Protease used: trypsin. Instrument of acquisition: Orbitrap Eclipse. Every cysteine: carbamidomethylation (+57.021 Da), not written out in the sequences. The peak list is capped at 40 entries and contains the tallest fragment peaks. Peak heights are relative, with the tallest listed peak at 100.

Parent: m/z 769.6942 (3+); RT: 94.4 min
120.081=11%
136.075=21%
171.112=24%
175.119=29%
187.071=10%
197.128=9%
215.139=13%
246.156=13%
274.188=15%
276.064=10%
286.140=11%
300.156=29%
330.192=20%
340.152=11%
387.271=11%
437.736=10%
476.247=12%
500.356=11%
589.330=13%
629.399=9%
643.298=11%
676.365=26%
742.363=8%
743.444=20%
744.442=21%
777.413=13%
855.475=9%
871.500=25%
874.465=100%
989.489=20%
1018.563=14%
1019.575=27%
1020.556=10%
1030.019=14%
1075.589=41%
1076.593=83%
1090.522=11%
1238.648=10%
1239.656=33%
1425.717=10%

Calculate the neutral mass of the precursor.
From (m/z − 1.00728) × 3 we get 2306.061 Da.

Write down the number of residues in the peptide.
The peptide is 21 residues long.

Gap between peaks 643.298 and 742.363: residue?
That is a gap of 99.065, so it matches valine (V) (residue mass 99.068).

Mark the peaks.
175.119 [y1] | 246.156 [y2] | 476.247 [y4] | 589.330 [y5] | 676.365 [y6] | 777.413 [y7] | 874.465 [y8] | 437.736 [y8++] | 989.489 [y9] | 643.298 [b6] | 742.363 [b7] | 340.152 [b3-H2O] | 215.139 [a2] | 286.140 [internal VDA]

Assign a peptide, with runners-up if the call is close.
ELDVDAVVCDTTDPTSLTEAR
Certainty: high, 99%
Other candidates: nothing close

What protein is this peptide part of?
Putative oxidoreductase Rv1856c (Rv1856c, P9WGQ1), residues 43 to 63.